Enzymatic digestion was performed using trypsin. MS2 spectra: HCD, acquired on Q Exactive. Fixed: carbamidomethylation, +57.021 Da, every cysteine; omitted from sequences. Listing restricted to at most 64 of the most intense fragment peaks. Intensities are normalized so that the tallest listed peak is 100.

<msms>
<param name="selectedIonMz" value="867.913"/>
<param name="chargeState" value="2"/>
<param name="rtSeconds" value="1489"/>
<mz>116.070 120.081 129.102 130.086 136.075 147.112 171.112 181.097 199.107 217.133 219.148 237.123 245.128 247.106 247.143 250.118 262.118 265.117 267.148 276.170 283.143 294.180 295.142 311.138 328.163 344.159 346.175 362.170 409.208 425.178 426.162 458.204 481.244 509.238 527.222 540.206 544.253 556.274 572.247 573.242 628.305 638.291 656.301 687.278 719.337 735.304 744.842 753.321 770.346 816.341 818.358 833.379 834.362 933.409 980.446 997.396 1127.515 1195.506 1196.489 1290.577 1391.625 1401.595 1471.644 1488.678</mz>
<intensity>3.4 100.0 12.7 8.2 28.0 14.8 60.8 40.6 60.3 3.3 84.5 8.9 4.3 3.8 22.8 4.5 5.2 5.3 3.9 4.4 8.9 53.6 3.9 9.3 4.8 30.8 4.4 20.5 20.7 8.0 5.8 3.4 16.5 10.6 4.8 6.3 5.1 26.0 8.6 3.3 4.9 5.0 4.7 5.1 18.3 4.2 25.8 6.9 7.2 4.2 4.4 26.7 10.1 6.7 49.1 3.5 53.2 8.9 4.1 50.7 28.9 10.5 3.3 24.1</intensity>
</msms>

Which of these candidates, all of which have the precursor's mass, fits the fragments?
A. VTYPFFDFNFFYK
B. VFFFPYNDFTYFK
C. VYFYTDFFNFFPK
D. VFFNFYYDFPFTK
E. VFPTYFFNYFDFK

Option E. Ion types: b and y; matched: 3 for A, 5 for B, 1 for C, 4 for D and 13 for E.

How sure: 0.99
Explained peaks:
  147.112 y1
  294.180 y2
  409.208 y3
  556.274 y4
  719.337 y5
  833.379 y6
  980.446 y7
  1127.515 y8
  1290.577 y9
  1391.625 y10
  1488.678 y11
  744.842 y11++
  247.143 b2
  129.102 y1-H2O
  130.086 y1-NH3
  276.170 y2-H2O
  1471.644 y11-NH3
  219.148 a2
  171.112 int. PT-CO
  181.097 int. PT-H2O
  199.107 int. PT
  217.133 int. FP-CO
  237.123 int. TY-CO
  245.128 int. FP
  247.106 int. TY-H2O
  262.118 int. FN
  265.117 int. TY
  267.148 int. FF-CO
  283.143 int. YF-CO
  295.142 int. FF
  311.138 int. YF
  328.163 int. FPT-H2O
  344.159 int. PTY-H2O
  346.175 int. FPT
  362.170 int. PTY
  425.178 int. FNY
  426.162 int. YFD
  458.204 int. YFF
  509.238 int. FPTY
  540.206 int. NYFD
  572.247 int. YFFN
  656.301 int. PTYFF
  770.346 int. PTYFFN
  120.081 F immonium
  136.075 Y immonium